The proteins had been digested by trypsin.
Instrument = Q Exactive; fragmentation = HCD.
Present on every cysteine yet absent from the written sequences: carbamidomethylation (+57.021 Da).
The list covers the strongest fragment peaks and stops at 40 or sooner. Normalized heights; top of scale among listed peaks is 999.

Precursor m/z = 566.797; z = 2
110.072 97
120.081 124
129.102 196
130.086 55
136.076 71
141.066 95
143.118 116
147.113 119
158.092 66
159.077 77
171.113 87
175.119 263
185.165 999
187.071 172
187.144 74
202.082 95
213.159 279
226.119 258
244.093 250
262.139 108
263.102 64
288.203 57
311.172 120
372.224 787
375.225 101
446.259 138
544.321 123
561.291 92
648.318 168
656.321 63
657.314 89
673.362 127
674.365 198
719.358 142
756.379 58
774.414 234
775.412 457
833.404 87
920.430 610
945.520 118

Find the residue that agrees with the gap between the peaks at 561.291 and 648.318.
They sit 87.027 apart, and that matches serine (S) (residue mass 87.032).

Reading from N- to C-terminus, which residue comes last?
Residue: lysine (K).

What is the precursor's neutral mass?
The value is 1131.579 Da, the product of (m/z − 1.00728) and 2.

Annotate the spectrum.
{"y1-H2O": 129.10, "y1-NH3": 130.09, "y1": 147.11, "a2": 185.17, "b2": 213.16, "y2": 262.14, "y3": 375.23, "y4": 446.26, "y5": 561.29, "y6": 648.32, "y7": 719.36, "y8": 833.40, "y9": 920.43}

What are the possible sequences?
{"LVSNASDALDK": "99%"}

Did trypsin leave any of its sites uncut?
None present.